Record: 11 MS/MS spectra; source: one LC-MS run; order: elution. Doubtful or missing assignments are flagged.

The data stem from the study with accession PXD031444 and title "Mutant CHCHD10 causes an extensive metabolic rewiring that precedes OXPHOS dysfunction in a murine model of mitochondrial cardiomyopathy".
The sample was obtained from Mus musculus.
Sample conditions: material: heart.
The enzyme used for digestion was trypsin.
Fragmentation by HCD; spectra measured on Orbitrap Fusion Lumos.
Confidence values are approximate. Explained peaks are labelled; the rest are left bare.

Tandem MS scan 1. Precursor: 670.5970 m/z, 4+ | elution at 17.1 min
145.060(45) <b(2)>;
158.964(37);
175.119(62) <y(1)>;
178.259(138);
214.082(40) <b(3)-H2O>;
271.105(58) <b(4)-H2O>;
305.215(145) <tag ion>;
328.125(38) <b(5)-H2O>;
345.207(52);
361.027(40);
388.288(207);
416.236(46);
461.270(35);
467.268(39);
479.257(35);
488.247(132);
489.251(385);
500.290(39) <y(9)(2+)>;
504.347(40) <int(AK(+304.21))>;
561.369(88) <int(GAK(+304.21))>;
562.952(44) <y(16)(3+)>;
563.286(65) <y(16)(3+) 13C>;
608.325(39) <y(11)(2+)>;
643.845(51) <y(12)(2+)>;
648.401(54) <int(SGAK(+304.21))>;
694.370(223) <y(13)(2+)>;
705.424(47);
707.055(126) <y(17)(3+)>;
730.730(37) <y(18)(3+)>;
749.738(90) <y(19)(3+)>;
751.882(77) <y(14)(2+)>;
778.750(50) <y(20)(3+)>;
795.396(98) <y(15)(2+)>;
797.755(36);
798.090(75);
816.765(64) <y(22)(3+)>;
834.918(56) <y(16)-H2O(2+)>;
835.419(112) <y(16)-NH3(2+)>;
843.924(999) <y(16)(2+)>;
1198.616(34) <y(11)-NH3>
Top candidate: GSSGGSGAK(+304.21)PSDTASEATRPATLNR
ID confidence: confident, 99%
Backbone bonds with an ion: 14 of 24; Protein match: Eukaryotic translation initiation factor 4 gamma 1 (Eif4g1, Q6NZJ6); Measured neutral mass: 2678.359 Da

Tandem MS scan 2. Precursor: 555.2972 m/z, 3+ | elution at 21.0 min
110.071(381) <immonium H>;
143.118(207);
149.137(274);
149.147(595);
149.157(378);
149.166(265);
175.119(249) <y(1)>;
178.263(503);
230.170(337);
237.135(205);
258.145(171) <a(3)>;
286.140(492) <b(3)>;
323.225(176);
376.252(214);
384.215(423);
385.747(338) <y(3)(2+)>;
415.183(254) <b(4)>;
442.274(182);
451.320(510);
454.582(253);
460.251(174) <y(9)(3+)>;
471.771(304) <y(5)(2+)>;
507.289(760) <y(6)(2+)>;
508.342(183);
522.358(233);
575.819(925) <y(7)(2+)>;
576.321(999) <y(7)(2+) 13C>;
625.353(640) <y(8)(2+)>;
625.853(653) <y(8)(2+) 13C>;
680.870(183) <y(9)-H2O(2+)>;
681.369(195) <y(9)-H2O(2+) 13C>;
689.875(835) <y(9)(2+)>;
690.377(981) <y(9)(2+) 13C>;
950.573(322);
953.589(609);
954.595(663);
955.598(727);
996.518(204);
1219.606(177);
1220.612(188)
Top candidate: DGIEVHAGDK(+304.21)YR
ID confidence: confident, 99%
Backbone bonds with an ion: 7 of 11; Protein match: Titin (Ttn, A2ASS6); Measured neutral mass: 1662.870 Da

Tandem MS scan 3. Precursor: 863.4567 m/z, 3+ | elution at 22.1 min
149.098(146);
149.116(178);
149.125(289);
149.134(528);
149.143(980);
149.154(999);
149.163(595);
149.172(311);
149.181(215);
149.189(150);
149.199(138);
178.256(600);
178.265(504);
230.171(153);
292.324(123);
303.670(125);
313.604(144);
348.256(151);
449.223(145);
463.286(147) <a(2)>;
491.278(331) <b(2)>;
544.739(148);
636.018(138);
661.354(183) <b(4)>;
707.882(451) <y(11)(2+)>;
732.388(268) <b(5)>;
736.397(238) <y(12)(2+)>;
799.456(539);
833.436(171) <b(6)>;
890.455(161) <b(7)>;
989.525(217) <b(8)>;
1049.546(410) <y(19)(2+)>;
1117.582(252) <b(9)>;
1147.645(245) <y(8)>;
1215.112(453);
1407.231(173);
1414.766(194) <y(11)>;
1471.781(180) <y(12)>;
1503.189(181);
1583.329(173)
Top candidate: (+304.21)-GEP(+15.99)GATGVQGPP(+15.99)GPAGEEGK(+304.21)R
ID confidence: unlikely, 35%
Measured neutral mass: 2587.348 Da

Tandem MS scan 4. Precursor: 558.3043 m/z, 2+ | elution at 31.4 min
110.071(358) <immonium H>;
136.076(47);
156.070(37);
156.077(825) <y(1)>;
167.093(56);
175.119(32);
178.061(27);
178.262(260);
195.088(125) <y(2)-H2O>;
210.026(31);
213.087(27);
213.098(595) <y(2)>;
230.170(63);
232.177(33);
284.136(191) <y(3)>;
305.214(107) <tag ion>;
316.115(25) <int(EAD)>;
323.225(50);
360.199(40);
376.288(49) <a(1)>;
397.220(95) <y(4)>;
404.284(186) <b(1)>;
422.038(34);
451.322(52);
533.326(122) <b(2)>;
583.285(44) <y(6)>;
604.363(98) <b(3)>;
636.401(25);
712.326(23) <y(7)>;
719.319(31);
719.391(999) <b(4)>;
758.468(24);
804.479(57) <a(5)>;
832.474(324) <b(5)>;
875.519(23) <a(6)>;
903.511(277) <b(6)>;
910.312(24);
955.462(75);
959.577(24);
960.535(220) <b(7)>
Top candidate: (+304.21)-VEADLAGH
ID confidence: likely, 80%
Not ruled out: (+304.21)-VEADIAGH (unlikely, 20%)
These differ only by I and L, which have the same mass.
Measured neutral mass: 1114.594 Da

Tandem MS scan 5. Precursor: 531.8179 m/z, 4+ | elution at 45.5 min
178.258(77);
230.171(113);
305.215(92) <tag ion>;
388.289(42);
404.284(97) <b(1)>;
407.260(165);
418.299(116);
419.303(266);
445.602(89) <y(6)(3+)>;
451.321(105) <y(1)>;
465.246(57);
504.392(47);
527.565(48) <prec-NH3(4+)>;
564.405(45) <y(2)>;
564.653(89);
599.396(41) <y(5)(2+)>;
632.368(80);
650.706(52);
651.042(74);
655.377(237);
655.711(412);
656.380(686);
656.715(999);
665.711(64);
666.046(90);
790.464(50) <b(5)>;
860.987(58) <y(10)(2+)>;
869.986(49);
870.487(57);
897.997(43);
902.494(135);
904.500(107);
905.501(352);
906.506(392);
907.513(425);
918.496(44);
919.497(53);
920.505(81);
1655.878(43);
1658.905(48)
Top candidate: (+304.21)-VLSGEDK(+304.21)SNIK(+304.21) plus a sodium ion in place of a proton (+21.982 Da), site not determined
ID confidence: possible, 40%
Measured neutral mass: 2123.242 Da

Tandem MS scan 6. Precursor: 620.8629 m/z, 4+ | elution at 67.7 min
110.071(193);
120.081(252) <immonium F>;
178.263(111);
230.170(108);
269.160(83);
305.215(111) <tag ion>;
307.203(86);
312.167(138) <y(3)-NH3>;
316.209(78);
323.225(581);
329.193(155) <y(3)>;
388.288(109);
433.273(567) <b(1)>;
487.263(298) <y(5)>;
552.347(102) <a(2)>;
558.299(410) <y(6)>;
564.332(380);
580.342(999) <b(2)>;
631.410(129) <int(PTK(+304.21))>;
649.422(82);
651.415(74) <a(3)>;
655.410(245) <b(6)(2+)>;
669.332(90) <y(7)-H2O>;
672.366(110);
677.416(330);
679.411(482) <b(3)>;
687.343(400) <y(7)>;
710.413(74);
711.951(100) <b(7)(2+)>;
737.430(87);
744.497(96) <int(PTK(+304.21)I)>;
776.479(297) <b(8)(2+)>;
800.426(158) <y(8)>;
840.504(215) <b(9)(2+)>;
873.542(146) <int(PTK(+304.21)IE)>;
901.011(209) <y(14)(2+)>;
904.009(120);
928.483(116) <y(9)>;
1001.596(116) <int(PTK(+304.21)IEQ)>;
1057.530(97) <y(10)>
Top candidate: (+304.21)-QFVPTK(+304.21)IEQIEAGTPGR selected as M+1
ID confidence: confident, 99%
Backbone bonds with an ion: 11 of 16; Protein match: Thioredoxin reductase 1, cytoplasmic (Txnrd1, Q9JMH6); Measured neutral mass: 2479.422 Da (M+1 peak)

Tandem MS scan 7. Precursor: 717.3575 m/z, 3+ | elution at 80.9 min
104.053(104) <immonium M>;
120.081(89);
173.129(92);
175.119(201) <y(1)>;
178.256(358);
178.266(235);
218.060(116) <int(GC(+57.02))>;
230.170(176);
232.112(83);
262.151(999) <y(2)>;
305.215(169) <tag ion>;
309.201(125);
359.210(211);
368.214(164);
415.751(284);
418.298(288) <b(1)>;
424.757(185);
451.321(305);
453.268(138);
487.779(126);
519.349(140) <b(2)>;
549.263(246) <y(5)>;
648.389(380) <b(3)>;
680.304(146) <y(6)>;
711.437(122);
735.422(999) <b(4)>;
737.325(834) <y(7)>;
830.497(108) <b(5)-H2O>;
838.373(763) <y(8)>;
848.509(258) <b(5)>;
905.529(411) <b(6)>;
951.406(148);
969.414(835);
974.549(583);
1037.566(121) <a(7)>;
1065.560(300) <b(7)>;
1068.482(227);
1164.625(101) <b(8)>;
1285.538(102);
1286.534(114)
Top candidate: (+304.21)-ITESIGC(+57.02)VM(+15.99)TGMTADSR selected as M+1
ID confidence: probable, 90%
Backbone bonds with an ion: 14 of 16; Protein match: Proteasome subunit alpha type-6 (Psma6, Q9QUM9); Measured neutral mass: 2149.051 Da (M+1 peak)

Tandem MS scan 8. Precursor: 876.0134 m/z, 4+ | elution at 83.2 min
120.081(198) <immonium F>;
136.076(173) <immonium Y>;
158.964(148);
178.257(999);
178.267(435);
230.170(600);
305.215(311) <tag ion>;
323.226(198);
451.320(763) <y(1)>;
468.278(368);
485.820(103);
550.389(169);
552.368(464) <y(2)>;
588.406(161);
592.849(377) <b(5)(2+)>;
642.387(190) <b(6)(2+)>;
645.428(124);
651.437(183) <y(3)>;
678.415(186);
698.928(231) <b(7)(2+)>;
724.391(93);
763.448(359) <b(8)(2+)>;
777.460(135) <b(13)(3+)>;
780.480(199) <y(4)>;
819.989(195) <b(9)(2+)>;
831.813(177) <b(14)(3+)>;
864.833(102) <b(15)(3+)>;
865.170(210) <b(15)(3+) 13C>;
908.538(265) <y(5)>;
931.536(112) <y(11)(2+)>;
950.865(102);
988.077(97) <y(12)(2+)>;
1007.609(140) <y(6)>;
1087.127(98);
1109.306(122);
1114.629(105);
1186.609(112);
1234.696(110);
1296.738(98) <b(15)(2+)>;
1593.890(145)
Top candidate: (+304.21)-NK(+304.21)FGEVLEISGK(+304.21)DYVQEVTK(+304.21) selected as M+1
ID confidence: confident, 99%
Backbone bonds with an ion: 12 of 19; Protein match: Phosducin-like protein 3 (Pdcl3, Q8BVF2); Measured neutral mass: 3500.024 Da (M+1 peak)

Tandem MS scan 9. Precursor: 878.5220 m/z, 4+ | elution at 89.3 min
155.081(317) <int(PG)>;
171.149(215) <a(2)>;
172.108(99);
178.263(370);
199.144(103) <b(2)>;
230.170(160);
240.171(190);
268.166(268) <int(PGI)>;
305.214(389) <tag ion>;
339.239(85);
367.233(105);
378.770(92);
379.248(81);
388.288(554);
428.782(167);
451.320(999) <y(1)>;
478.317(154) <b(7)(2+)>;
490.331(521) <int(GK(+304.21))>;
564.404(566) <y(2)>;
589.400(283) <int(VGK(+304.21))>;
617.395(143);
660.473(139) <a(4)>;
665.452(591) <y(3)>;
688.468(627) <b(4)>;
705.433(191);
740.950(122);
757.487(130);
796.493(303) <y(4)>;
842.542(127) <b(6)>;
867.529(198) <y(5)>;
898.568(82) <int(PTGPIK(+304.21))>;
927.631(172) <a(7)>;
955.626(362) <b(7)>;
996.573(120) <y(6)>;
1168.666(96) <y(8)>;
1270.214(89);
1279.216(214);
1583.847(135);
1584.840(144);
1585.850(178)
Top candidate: VVGK(+304.21)PGIPTGPIK(+304.21)FDEVTAEAMTLK(+304.21)
ID confidence: probable, 90%
Backbone bonds with an ion: 11 of 24; Protein match: Titin (Ttn, A2ASS6); Measured neutral mass: 3510.059 Da

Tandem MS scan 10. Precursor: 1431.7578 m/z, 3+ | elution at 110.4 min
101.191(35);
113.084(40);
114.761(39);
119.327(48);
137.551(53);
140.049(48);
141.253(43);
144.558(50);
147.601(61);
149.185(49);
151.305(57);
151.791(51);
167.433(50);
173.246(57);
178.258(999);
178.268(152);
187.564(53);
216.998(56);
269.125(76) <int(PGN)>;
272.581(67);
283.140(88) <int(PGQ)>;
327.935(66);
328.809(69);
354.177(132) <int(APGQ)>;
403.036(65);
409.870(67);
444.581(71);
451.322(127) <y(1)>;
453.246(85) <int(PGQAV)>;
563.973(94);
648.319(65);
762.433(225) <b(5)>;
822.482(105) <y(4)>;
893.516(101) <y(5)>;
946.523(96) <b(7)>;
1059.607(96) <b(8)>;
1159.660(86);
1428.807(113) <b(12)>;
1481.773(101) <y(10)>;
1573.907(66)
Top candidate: (+304.21)-LAGSEPSLVQAAPGQAVQLFC(+57.02)PGNIPSEFQAGWQK(+304.21) selected as M+2
ID confidence: possible, 55%
Measured neutral mass: 4292.252 Da (M+2 peak)

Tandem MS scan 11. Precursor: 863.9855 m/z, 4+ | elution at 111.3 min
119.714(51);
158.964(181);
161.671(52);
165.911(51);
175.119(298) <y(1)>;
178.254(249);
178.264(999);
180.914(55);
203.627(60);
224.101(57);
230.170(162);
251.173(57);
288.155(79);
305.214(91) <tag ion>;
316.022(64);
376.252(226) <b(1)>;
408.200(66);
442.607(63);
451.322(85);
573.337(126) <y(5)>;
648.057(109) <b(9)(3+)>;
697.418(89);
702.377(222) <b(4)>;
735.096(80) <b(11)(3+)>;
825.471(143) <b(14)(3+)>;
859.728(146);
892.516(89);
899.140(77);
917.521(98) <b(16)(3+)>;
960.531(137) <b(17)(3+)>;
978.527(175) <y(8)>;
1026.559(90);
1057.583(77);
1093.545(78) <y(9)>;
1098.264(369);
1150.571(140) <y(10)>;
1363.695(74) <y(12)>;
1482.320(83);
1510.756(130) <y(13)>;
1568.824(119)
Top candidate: (+304.21)-APNDFK(+304.21)LK(+304.21)DFNVGDYIEAVLDR selected as M+1
ID confidence: confident, 98%
Backbone bonds with an ion: 11 of 21; Protein match: Glycogen phosphorylase, brain form (Pygb, Q8CI94); Measured neutral mass: 3451.913 Da (M+1 peak)